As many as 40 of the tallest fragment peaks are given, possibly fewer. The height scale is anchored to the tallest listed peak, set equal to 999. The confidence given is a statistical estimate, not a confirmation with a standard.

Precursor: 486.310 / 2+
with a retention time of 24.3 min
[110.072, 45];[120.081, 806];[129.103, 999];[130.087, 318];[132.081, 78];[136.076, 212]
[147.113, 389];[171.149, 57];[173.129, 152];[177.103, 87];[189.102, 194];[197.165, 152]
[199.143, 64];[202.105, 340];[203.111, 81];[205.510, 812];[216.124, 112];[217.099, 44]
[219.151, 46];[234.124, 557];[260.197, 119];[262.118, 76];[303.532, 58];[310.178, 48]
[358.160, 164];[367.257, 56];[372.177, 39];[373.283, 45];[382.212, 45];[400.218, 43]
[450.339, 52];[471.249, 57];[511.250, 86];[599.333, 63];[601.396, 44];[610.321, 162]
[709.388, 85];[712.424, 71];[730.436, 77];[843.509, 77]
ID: KIEEVLIK
Confidence: confident, 99%
Calculated mass: 970.6063 Da
Share of listed intensity explained: 31%
Backbone bonds with an ion: 6 of 7
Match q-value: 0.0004
Precursor neutral mass: 970.605 Da
Order not shown by the fragments: E4-V5
Interpreted peaks:
[110.072, 45] ?;[120.081, 806] ?;[129.103, 999] y1-H2O;[130.087, 318] y1-NH3;[132.081, 78] ?;[136.076, 212] ?
[147.113, 389] y1;[171.149, 57] ?;[173.129, 152] ?;[177.103, 87] ?;[189.102, 194] ?;[197.165, 152] ?
[199.143, 64] ?;[202.105, 340] ?;[203.111, 81] ?;[205.510, 812] ?;[216.124, 112] ?;[217.099, 44] ?
[219.151, 46] ?;[234.124, 557] ?;[260.197, 119] y2;[262.118, 76] ?;[303.532, 58] ?;[310.178, 48] ?
[358.160, 164] ?;[367.257, 56] ?;[372.177, 39] ?;[373.283, 45] y3;[382.212, 45] ?;[400.218, 43] ?
[450.339, 52] ?;[471.249, 57] ?;[511.250, 86] ?;[599.333, 63] b5;[601.396, 44] y5;[610.321, 162] ?
[709.388, 85] ?;[712.424, 71] b6;[730.436, 77] y6;[843.509, 77] y7

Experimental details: Derived from Pyrococcus furiosus. Recorded for this sample: material: His-tag affinity eluate from cell lysate; genotype: His-tagged rpoD (RNA polymerase subunit D); treatment: pulldown bait: His-tagged RNA polymerase; time: 12 hours growth; medium: half-strength SME with yeast extract, peptone, pyruvate; setting: 95 °C, anaerobic. Protease for the digest: trypsin. The peptides were measured on Q Exactive HF.